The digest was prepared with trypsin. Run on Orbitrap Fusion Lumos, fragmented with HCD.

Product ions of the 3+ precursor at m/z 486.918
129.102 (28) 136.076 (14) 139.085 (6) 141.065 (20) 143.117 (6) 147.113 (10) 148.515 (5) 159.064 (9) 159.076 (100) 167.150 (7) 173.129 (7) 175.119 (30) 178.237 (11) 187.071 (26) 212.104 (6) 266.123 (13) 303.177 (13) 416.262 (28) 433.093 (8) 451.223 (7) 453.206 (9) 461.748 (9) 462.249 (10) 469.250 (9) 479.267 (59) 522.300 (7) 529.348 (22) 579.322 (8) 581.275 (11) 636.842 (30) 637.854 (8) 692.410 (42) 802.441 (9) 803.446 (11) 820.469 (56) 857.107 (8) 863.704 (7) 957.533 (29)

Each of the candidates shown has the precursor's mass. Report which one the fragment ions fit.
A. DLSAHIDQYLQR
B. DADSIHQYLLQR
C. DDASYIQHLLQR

B. The matched b and y ions number 4 for A, 11 for B and 5 for C.

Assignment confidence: 0.99
Ions assigned:
- 175.119: y1
- 303.177: y2
- 416.262: y3
- 529.348: y4
- 692.410: y5
- 820.469: y6
- 957.533: y7
- 479.267: y7^2+
- 579.322: y9^2+
- 636.842: y10^2+
- 187.071: b2
- 803.446: y6-NH3
- 159.076: a2
- 266.123: internal-HQ
- 453.206: internal-DSIH
- 136.076: immonium Y